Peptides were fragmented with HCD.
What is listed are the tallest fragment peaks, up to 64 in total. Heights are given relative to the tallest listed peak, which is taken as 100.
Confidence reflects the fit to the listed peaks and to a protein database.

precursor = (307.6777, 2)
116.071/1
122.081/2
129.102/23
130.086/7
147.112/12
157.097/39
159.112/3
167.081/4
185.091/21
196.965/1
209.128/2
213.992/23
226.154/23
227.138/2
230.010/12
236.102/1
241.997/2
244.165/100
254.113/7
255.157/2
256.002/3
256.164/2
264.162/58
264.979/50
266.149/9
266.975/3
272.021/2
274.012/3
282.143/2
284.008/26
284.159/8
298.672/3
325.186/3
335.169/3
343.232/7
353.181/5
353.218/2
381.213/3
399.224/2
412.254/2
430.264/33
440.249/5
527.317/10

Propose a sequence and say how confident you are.
SPSVPK
Est. probability: 99%

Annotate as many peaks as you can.
147.112 (y1), 244.165 (y2), 343.232 (y3), 430.264 (y4), 527.317 (y5), 264.162 (y5 2+), 185.091 (b2), 129.102 (y1-H2O), 130.086 (y1-NH3), 226.154 (y2-H2O), 227.138 (y2-NH3), 412.254 (y4-H2O), 255.157 (y5-H2O 2+), 167.081 (b2-H2O), 254.113 (b3-H2O), 353.181 (b4-H2O), 157.097 (a2), 298.672 (prec-H2O 2+), 266.149 (internal-PSV-H2O), 284.159 (internal-PSV), 381.213 (internal-PSVP)

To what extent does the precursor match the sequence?
The m/z should be 307.6790 in theory, so the error is -4.4 ppm.

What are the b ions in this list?
b2.